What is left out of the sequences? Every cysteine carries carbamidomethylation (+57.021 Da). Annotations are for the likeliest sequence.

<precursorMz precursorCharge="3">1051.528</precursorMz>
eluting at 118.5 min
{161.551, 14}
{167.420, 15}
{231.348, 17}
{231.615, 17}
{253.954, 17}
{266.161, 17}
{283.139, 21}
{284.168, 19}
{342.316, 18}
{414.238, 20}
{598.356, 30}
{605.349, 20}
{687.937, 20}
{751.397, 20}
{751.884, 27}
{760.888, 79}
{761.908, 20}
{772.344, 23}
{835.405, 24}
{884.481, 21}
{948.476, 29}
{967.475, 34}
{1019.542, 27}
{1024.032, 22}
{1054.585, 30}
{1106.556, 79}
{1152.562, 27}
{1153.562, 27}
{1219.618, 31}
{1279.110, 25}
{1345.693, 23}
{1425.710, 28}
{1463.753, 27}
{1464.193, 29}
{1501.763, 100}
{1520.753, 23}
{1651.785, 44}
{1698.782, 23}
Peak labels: {"1501.763": "y14", "760.888": "b15^2", "1106.556": "y10", "1651.785": "b16", "967.475": "b19^2", "598.356": "b6", "1054.585": "b11", "948.476": "y8", "751.884": "b15-18^2", "1019.542": "y9", "835.405": "y7", "1520.753": "b15", "1024.032": "b20^2", "884.481": "b9", "283.139": "int(PNA)", "751.397": "y14^2", "605.349": "y5", "414.238": "b4", "284.168": "y2", "266.161": "y2-18"}
ID: KVADALTNAVAHVDDMPNALSALS(fo)DLHAHK [low]

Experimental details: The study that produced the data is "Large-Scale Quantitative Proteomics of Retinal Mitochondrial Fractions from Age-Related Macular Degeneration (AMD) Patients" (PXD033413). The sample comes from Homo sapiens. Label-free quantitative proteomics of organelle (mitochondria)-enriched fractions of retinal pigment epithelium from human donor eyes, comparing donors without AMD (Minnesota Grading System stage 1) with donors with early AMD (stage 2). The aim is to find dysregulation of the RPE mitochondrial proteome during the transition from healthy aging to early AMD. Sample conditions: material: retinal pigment epithelium, organelle-enriched fraction; clinical group: early AMD (Minnesota Grading System stage 2). Enzyme: trypsin. Instrument used: Orbitrap Fusion Lumos.